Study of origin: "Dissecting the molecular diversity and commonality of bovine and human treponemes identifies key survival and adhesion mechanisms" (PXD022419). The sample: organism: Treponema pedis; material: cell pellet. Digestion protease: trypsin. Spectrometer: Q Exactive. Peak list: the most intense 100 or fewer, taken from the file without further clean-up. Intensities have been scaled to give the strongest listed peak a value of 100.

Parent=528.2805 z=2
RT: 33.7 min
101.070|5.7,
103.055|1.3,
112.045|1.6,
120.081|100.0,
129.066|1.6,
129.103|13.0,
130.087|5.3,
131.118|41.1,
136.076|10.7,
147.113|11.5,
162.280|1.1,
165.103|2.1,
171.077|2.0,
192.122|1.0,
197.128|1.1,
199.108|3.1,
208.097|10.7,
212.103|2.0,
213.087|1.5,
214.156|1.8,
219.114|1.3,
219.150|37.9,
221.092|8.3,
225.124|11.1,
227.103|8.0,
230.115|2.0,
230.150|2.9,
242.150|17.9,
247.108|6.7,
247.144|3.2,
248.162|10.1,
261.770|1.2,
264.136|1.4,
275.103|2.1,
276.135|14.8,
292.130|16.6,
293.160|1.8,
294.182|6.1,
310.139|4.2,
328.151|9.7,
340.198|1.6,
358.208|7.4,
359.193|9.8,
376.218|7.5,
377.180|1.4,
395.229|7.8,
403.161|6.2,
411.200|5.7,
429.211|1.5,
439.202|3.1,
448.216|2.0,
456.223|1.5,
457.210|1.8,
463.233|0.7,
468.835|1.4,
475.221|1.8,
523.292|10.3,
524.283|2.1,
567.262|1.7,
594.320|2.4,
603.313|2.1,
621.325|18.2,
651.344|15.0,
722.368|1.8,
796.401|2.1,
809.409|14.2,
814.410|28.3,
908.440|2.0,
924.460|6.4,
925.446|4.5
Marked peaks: 147.113: y_1; 248.162: y_2; 376.218: y_3; 523.292: y_4; 594.320: y_5; 651.344: y_6; 814.410: y_7; 242.150: b_2; 129.103: y_1-H2O; 130.087: y_1-NH3; 230.150: y_2-H2O; 358.208: y_3-H2O; 359.193: y_3-NH3; 796.401: y_7-H2O; 924.460: y_8-H2O; 925.446: y_8-NH3; 463.233: y_8-NH3++; 225.124: b_2-NH3; 214.156: a_2; 129.066: int GA; 212.103: int QT-H2O; 219.114: int AF; 221.092: int YG; 230.115: int QT; 264.136: int QY-CO; 276.135: int FQ; 292.130: int QY; 377.180: int FQT; 448.216: int AFQT; 101.070: immonium Q; 120.081: immonium F; 136.076: immonium Y
Interpretation: LQYGAFQTK, 0.99
Precursor error: +1.6 ppm
Explained intensity: 60%
Source protein: Band 7 domain-containing protein (TPE_2353, S5ZQA0)
Residues: 172-180
Order not shown by the fragments: L1-Q2